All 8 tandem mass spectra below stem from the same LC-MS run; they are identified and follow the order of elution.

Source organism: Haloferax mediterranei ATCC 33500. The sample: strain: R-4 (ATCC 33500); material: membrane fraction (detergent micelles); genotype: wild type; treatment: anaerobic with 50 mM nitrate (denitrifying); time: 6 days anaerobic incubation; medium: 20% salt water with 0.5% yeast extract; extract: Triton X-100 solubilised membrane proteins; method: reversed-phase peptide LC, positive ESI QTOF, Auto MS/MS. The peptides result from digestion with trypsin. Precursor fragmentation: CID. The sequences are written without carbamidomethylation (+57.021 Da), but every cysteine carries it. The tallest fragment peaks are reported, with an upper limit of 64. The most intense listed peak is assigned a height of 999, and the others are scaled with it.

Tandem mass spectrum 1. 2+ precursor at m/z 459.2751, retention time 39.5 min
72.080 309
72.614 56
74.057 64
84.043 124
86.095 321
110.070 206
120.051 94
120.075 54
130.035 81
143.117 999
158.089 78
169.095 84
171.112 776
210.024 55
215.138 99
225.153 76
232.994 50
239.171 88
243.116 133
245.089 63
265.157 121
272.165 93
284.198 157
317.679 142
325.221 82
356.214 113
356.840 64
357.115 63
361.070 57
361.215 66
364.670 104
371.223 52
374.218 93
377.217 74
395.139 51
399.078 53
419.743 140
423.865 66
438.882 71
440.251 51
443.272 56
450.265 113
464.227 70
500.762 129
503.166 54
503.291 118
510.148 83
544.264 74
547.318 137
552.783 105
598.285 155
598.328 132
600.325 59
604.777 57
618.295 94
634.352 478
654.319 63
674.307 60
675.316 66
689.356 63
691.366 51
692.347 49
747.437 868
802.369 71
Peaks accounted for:
| m/z | ion |
|---|---|
| 72.080 | immonium V |
| 86.095 | immonium L/I |
| 143.117 | a2+ |
| 171.112 | b2+ |
| 265.157 | y5-H2O++ |
| 284.198 | b3+ |
| 317.679 | y6++ |
| 361.215 | y3+ |
| 371.223 | b4+ |
| 374.218 | y7++ |
| 440.251 | b5-H2O+ |
| 450.265 | precursor-H2O++ |
| 547.318 | y5+ |
| 634.352 | y6+ |
| 747.437 | y7+ |
Top candidate: AVLSSVVSR
Estimated probability: 0.95
Molecular formula: C39H72N12O13
Matched intensity: 54%
Bonds covered: 4 of 8
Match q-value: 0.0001
Taxon: Haloferax mediterranei

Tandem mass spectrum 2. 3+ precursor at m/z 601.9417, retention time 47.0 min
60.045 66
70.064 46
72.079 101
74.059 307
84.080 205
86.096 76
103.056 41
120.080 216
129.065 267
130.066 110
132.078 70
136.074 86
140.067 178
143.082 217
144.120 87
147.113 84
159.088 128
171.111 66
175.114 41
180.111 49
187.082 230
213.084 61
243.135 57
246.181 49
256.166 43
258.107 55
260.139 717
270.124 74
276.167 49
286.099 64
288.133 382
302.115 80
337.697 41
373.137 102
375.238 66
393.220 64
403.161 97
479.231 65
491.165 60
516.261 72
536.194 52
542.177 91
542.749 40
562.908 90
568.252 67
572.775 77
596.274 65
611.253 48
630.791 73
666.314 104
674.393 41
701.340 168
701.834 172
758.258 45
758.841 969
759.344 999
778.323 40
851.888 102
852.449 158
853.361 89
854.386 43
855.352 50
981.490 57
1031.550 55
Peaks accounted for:
| m/z | ion |
|---|---|
| 72.079 | immonium V |
| 74.059 | y1++ |
| 84.080 | immonium K-NH3 |
| 136.074 | immonium Y |
| 143.082 | AA internal |
| 147.113 | y1+ |
| 246.181 | y2+ |
| 258.107 | DAA internal |
| 260.139 | a2+ |
| 270.124 | b2-H2O+ |
| 288.133 | b2+ |
| 302.115 | WD internal |
| 373.137 | DAAD internal |
| 403.161 | b3+ |
| 572.775 | y9++ |
| 596.274 | precursor-NH3+++ |
| 701.340 | y12++ |
| 758.841 | y13++ |
| 759.344 | y13++ isotope |
| 851.888 | y14++ |
| 852.449 | y7+ |
| 981.490 | y8+ |
Top candidate: TWDAADYEGEKEYVK
Estimated probability: 0.99
Molecular formula: C81H114N18O29
Matched intensity: 60%
Bonds covered: 8 of 14
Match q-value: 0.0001
Taxon: Haloferax mediterranei

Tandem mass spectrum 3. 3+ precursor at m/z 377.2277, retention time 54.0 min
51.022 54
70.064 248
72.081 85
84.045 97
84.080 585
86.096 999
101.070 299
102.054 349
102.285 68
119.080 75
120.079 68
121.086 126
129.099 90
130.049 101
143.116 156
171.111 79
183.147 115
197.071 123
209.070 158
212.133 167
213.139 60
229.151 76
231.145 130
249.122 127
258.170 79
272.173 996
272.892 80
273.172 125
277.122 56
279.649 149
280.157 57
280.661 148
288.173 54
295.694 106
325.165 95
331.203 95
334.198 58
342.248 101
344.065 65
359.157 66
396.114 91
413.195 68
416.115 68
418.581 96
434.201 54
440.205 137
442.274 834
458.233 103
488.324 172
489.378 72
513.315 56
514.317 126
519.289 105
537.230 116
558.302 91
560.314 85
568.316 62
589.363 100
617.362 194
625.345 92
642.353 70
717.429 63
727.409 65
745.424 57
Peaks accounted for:
| m/z | ion |
|---|---|
| 70.064 | immonium P |
| 72.081 | immonium V |
| 84.045 | immonium E-H2O |
| 84.080 | immonium K-NH3 |
| 86.096 | immonium L/I |
| 102.054 | immonium E |
| 120.079 | immonium F |
| 272.173 | y2+ |
| 442.274 | y4+ |
| 488.324 | b4+ |
| 513.315 | y5+ |
| 617.362 | b5+ |
| 642.353 | y6+ |
| 717.429 | a7+ |
| 727.409 | b7-H2O+ |
| 745.424 | b7+ |
Top candidate: KIVFEAGIPR
Estimated probability: 0.95
Molecular formula: C53H88N14O13
Matched intensity: 51%
Bonds covered: 5 of 9
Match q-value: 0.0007
Taxon: Haloferax mediterranei

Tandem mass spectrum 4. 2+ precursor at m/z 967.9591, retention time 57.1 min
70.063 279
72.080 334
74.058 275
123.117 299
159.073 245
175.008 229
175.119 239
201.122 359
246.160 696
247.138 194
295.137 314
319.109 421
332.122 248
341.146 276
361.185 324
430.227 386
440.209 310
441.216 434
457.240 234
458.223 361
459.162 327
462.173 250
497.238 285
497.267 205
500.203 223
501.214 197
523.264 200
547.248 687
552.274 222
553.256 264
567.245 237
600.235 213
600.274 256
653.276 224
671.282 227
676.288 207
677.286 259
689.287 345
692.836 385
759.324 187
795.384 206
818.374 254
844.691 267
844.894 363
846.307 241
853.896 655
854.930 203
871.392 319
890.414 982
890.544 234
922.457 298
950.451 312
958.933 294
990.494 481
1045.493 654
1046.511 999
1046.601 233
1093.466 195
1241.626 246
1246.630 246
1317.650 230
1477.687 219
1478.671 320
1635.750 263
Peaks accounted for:
| m/z | ion |
|---|---|
| 72.080 | immonium V |
| 175.119 | y1+ |
| 201.122 | a2+ |
| 246.160 | y2+ |
| 361.185 | y3+ |
| 430.227 | a5+ |
| 440.209 | b5-H2O+ |
| 458.223 | b5+ |
| 547.248 | y5+ |
| 600.235 | b6-H2O+ |
| 671.282 | b7-H2O+ |
| 676.288 | y6+ |
| 689.287 | b7+ |
| 818.374 | y16++ |
| 844.894 | y17-H2O++ |
| 853.896 | y17++ |
| 871.392 | b9-H2O+ |
| 890.414 | y8+ |
| 1045.493 | b11+ |
| 1046.511 | y10+ |
| 1241.626 | b13-H2O+ |
| 1246.630 | y12+ |
| 1317.650 | y13+ |
| 1477.687 | y14+ |
| 1635.750 | y16+ |
Top candidate: EVAGTCASLGVTIEGEDAR
Estimated probability: 0.99
Molecular formula: C78H131N23O32S
Matched intensity: 49%
Bonds covered: 12 of 18
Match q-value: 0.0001
Taxon: Haloferax mediterranei

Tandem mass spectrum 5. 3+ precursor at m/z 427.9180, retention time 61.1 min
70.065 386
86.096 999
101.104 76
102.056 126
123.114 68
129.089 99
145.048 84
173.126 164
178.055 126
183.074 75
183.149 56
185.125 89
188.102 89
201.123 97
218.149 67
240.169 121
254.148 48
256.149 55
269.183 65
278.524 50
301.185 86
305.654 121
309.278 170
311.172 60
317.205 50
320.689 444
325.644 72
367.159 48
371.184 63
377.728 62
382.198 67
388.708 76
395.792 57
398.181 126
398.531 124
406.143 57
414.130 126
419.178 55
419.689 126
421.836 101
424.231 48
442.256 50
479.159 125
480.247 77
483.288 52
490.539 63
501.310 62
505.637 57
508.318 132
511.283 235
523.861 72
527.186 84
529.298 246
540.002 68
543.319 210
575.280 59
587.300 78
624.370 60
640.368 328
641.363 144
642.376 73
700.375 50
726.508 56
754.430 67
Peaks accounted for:
| m/z | ion |
|---|---|
| 70.065 | immonium P |
| 86.096 | immonium L/I |
| 102.056 | immonium E |
| 173.126 | a2+ |
| 201.123 | b2+ |
| 218.149 | y2+ |
| 320.689 | y6++ |
| 511.283 | b6-H2O+ |
| 529.298 | b6+ |
| 543.319 | y5+ |
| 624.370 | b7-H2O+ |
| 640.368 | y6+ |
| 642.376 | b7+ |
Top candidate: TVGTGILPPEVAK
Estimated probability: 0.90
Molecular formula: C58H100N14O18
Matched intensity: 46%
Bonds covered: 5 of 12
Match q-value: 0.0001
Taxon: Haloferax mediterranei

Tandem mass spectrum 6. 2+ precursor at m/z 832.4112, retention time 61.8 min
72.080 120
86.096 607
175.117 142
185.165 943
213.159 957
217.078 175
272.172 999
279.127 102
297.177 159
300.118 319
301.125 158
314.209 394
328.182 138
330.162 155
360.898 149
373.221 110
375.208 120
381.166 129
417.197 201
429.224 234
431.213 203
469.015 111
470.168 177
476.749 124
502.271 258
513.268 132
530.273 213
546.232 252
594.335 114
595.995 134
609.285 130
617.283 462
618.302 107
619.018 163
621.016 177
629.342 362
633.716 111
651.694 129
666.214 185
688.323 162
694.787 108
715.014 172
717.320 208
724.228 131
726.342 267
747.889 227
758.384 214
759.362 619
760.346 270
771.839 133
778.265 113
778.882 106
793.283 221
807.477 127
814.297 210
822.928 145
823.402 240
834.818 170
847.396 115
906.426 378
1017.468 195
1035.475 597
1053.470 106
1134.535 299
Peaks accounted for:
| m/z | ion |
|---|---|
| 72.080 | immonium V |
| 86.096 | immonium L/I |
| 175.117 | y1+ |
| 185.165 | a2+ |
| 213.159 | b2+ |
| 272.172 | y2+ |
| 314.209 | b3+ |
| 373.221 | y3+ |
| 417.197 | VTDT internal |
| 502.271 | y4+ |
| 530.273 | b5+ |
| 609.285 | y11-H2O++ |
| 617.283 | y5+ |
| 618.302 | y11++ |
| 629.342 | b6+ |
| 688.323 | y6+ |
| 717.320 | y13-H2O++ |
| 726.342 | y13++ |
| 758.384 | b7+ |
| 759.362 | y7+ |
| 823.402 | precursor-H2O++ |
| 906.426 | y8+ |
| 1017.468 | y9-H2O+ |
| 1035.475 | y9+ |
| 1134.535 | y10+ |
Top candidate: LVTDTVEFAADETPR
Estimated probability: 0.99
Molecular formula: C72H114N18O27
Matched intensity: 60%
Bonds covered: 13 of 14
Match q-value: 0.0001
Taxon: Haloferax mediterranei

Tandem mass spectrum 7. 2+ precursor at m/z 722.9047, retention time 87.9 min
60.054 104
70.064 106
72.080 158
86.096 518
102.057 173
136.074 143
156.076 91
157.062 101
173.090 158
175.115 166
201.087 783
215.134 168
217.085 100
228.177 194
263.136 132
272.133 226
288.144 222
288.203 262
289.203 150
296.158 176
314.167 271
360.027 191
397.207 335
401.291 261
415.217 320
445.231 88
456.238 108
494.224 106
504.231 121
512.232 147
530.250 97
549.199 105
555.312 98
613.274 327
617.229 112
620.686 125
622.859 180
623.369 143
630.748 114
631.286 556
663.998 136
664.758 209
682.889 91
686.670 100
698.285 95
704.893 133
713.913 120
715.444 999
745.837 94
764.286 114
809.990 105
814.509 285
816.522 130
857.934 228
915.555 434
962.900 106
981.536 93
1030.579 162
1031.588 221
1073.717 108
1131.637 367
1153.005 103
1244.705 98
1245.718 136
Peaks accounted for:
| m/z | ion |
|---|---|
| 72.080 | immonium V |
| 86.096 | immonium L/I |
| 102.057 | a1+ |
| 173.090 | a2+ |
| 175.115 | y1+ |
| 201.087 | b2+ |
| 288.203 | y2+ |
| 296.158 | b3-H2O+ |
| 314.167 | b3+ |
| 397.207 | b4-H2O+ |
| 401.291 | y3+ |
| 415.217 | b4+ |
| 512.232 | b5-H2O+ |
| 530.250 | b5+ |
| 613.274 | b6-H2O+ |
| 622.859 | y11++ |
| 631.286 | b6+ |
| 715.444 | y6+ |
| 814.509 | y7+ |
| 915.555 | y8+ |
| 1030.579 | y9+ |
| 1131.637 | y10+ |
| 1244.705 | y11+ |
| 1245.718 | y11+ isotope |
Top candidate: EALTDTVSNLILR
Estimated probability: 0.99
Molecular formula: C62H109N17O22
Matched intensity: 58%
Bonds covered: 9 of 12
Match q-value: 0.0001
Taxon: Haloferax mediterranei

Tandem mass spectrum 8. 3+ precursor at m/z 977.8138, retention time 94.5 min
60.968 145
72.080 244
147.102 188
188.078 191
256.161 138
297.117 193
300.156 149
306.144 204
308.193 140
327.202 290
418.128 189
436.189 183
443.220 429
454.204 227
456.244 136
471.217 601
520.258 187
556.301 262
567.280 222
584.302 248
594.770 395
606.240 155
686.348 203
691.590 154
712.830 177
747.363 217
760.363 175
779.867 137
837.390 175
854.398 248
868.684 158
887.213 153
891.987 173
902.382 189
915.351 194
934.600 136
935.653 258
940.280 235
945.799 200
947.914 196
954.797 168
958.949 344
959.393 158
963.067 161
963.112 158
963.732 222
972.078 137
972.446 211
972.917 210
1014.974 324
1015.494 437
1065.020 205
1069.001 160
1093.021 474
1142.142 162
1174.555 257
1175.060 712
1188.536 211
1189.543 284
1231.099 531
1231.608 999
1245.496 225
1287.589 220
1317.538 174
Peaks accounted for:
| m/z | ion |
|---|---|
| 72.080 | immonium V |
| 327.202 | NVL internal |
| 443.220 | a5+ |
| 456.244 | ENVL internal |
| 471.217 | b5+ |
| 567.280 | b6-NH3+ |
| 584.302 | b6+ |
| 594.770 | y10++ |
| 747.363 | b7+ |
| 779.867 | y14++ |
| 1014.974 | y18++ |
| 1093.021 | y20++ |
| 1174.555 | y21++ |
| 1188.536 | y10+ |
| 1189.543 | y10+ isotope |
| 1231.099 | y22++ |
| 1231.608 | y22++ isotope |
| 1287.589 | y11+ |
Top candidate: GAENVLYGVLLEDGDVVPNNSHFDTTR
Estimated probability: 0.90
Molecular formula: C127H195N35O45
Matched intensity: 40%
Bonds covered: 7 of 26
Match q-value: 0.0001
Taxon: Haloferax mediterranei